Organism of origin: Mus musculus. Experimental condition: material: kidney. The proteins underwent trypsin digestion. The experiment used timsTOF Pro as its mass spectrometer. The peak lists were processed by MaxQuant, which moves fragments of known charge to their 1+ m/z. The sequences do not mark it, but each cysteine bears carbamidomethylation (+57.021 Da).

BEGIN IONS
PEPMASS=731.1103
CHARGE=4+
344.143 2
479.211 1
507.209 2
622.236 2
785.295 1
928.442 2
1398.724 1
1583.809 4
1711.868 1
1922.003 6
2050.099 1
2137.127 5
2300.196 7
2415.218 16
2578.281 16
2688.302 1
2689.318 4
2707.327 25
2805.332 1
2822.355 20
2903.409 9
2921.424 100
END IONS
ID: VDEYDYSKPIQGQQK(+86.04)KPFGEHWR (confidence 45%); VDEYDYSKPIQGQQKK(+86.04)PFGEHWR (confidence 40%)
The site of the modification is ambiguous.
Protein: Succinate dehydrogenase [ubiquinone] flavoprotein subunit, mitochondrial (Sdha, Q8K2B3)
Protein positions: 601-623
Taxon: Mus musculus
What each peak is, assuming the first:
mz,ion
928.442,y7
1398.724,y10
1583.809,y12
1711.868,y13
1922.003,y15
2050.099,y16
2137.127,y17
2300.196,y18
2415.218,y19
2578.281,y20
2707.327,y21
2822.355,y22
344.143,b3
507.209,b4
622.236,b5
785.295,b6
2689.318,y21-H2O
2805.332,y22-NH3
479.211,a4
2921.424,prec